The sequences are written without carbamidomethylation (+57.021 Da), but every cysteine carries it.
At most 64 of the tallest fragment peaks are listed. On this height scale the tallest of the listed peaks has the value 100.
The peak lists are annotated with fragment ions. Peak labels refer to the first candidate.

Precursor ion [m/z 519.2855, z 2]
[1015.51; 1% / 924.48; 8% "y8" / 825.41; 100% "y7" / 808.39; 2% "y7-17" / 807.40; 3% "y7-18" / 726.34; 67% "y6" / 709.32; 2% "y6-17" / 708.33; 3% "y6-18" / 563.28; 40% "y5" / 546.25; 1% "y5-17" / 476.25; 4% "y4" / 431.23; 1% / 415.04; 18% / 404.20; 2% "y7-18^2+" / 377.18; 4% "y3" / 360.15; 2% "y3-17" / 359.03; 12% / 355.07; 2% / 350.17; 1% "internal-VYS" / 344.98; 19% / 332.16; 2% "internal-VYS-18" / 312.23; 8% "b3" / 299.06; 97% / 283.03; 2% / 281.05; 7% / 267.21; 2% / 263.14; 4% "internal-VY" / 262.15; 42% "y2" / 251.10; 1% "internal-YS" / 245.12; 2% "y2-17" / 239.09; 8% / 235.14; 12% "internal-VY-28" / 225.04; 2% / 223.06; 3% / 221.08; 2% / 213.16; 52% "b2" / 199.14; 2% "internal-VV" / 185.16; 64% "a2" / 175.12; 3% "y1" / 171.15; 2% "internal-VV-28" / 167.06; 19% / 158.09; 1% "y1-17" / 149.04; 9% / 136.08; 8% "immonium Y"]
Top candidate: LVVYSVDSR, very strong, 99%
Formula: C46H76N12O15 | Calculated monoisotopic mass: 1036.5553 Da | Neutral mass: 1036.556 Da

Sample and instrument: The material is from Homo sapiens. The peptide ions were fragmented by HCD.